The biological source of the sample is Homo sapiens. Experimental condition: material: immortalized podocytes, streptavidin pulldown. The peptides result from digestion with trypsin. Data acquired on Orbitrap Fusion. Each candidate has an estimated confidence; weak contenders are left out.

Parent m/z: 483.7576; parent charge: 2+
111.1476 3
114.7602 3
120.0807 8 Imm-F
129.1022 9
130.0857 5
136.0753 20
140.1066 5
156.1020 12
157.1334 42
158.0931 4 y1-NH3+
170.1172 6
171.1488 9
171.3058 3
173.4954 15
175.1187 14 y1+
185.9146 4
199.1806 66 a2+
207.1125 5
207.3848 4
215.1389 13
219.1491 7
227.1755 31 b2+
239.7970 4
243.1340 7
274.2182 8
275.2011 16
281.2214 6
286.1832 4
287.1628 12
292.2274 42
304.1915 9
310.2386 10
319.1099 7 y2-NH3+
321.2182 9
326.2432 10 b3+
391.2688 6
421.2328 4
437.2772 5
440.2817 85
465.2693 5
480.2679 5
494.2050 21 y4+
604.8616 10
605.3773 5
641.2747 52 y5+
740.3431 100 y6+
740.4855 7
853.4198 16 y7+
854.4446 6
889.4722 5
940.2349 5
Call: IIVFSAC(+58.01)R
Confidence: near certain, 99%
Molecular formula: C43H71N11O12S; Explained intensity: 43%; Source protein: Rho GTPase-activating protein 1 (ARHGAP1, Q07960); Position in protein: 85-92; Protein's organism: Homo sapiens; Observed mass: 965.501 Da; Residues whose order the peaks leave open: S5-C7